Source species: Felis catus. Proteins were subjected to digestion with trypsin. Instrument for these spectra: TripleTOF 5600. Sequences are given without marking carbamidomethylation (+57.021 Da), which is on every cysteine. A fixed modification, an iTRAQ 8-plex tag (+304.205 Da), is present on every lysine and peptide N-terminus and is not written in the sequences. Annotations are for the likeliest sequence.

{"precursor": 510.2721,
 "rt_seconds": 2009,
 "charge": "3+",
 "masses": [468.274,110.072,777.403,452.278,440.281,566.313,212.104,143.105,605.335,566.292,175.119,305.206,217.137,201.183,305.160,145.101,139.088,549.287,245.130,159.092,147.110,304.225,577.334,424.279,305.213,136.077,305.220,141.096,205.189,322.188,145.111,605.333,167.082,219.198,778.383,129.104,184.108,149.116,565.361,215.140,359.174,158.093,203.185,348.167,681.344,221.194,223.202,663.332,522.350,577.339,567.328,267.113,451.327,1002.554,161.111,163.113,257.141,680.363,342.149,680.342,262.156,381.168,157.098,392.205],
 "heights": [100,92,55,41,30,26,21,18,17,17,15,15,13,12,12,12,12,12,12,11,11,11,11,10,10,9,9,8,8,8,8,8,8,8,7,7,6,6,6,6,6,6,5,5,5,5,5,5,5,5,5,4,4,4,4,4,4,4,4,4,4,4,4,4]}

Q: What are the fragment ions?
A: 175.119 y1+ +R; 322.188 y2+ +F; 566.313 y4+ +PF; 777.403 y6+ +PN; 468.274 b1+ +Y; 605.335 b2+ +H; 158.093 y1-NH3+; 305.160 y2-NH3+; 549.287 y4-NH3+; 663.332 y5-NH3+; 440.281 a1+; 577.339 a2+; 184.108 internal PN-CO; 212.104 internal PN; 245.130 internal FP; 359.174 internal FPN; 110.072 immonium H; 136.077 immonium Y; 305.213 intact tag

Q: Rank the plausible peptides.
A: YHFPNPFFR
Match confidence: 0.99

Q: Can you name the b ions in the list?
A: b1 and b2.

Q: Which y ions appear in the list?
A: y1, y2, y4 and y6.

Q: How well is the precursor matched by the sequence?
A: Theoretical m/z 510.2716; mass error +1.0 ppm.

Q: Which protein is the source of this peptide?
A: Thrombospondin-like N-terminal domain-containing protein (COL18A1, A0ABI7ZPG2), residues 268 to 276.